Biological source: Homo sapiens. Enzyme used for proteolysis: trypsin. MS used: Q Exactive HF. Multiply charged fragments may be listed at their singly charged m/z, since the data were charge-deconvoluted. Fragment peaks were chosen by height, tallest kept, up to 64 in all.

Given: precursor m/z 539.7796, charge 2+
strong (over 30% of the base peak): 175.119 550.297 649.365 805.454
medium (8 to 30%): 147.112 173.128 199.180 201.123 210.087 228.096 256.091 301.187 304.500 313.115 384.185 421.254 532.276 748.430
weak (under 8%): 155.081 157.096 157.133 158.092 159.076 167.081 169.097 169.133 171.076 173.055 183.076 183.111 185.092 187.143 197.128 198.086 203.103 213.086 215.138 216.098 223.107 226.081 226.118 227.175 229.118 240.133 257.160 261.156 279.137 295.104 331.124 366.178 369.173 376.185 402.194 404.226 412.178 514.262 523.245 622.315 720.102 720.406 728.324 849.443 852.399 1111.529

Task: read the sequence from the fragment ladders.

The neutral mass calculated from the precursor m/z 539.7796 and charge 2+ is 1077.545 Da.

y ions, from the C-terminus, starting at water plus a proton (19.018):
y1 175.119: +156.101 = R
y3 421.254: +246.135 = a gap consistent with F + V
y4 550.297: +129.043 = E
y5 649.365: +99.068 = V
y6 748.430: +99.065 = V
y7 805.454: +57.024 = G
MH+ - last y ion: 273.10 = a gap consistent with S + W

From the N-terminus, the b series, with one proton (1.007) as its origin:
b2 173.055: +172.048 = a gap consistent with D + G
b4 331.124: +158.069 = a gap consistent with A + S, or G + T

From b 173.055, y 805.454 and the neutral mass: 101.05 = T

Reading, N- to C-terminus: (172.048 Da)TGVVE(246.135 Da)R (unresolved stretches are given as masses).

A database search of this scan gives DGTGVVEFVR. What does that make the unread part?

Gap 172.048 -> DG (172.048)
Gap 246.135 -> FV (246.137)
The peptide's calculated mass is 1077.545 Da.

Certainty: 99%
Identified fragments: 649.365: y5, 805.454: y7, 550.297: y4, 175.119: y1, 421.254: y3, 748.430: y6, 313.115: b4-H2O, 256.091: b3-H2O, 201.123: internal VE-CO, 404.226: y3-NH3, 159.076: internal GT, 257.160: y2-NH3, 173.055: b2, 229.118: internal VE, 331.124: b4, 198.086: internal GTG-H2O, 412.178: b5-H2O, 158.092: y1-NH3, 157.096: internal GV, 376.185: internal VEF, 216.098: internal GTG